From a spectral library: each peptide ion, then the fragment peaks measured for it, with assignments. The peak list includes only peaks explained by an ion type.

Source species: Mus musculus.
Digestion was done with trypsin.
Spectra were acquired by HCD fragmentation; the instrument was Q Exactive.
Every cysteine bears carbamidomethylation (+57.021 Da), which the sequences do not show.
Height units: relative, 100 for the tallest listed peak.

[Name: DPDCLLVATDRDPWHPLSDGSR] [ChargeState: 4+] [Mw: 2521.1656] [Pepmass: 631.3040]
|| Ion m/z || abundance || assignment ||
|| 175.1193 || 14 || y1 ||
|| 183.1497 || 13 || internal-PL-CO ||
|| 185.0923 || 37 || a2 ||
|| 199.1807 || 7 || internal-LL-CO ||
|| 211.1450 || 9 || internal-PL ||
|| 213.0877 || 26 || b2 ||
|| 227.1764 || 8 || internal-LL ||
|| 246.1281 || 9 || internal-CL-CO ||
|| 274.1235 || 8 || internal-CL ||
|| 276.0656 || 14 || internal-DC ||
|| 310.1040 || 7 || b3-H2O ||
|| 319.1732 || 31 || y3 ||
|| 328.1136 || 16 || b3 ||
|| 366.1899 || 42 || y7^2 ||
|| 389.1491 || 9 || internal-DCL ||
|| 421.2002 || 7 || internal-PWH ||
|| 434.7192 || 13 || y8^2 ||
|| 488.1447 || 9 || b4 ||
|| 521.2337 || 35 || y5 ||
|| 570.6047 || 12 || y15^3 ||
|| 576.2854 || 30 || y10^2 ||
|| 601.2298 || 9 || b5 ||
|| 602.5414 || 21 || y21^4 ||
|| 602.7941 || 19 || y21^4 M+1 ||
|| 603.0420 || 29 || y21^4 M+2 ||
|| 603.6284 || 15 || y16^3 ||
|| 603.9648 || 19 || y16^3 M+1 ||
|| 634.3114 || 14 || y6 ||
|| 641.3243 || 28 || y17^3 ||
|| 679.0205 || 17 || y18^3 ||
|| 714.3201 || 9 || b6 ||
|| 731.3700 || 100 || y7 ||
|| 770.7026 || 11 || y20^3 ||
|| 855.4008 || 23 || y15^2 ||
|| 868.4338 || 7 || y8 ||
|| 904.9352 || 16 || y16^2 ||
|| 961.4746 || 9 || y17^2 ||
Est. probability: 0.99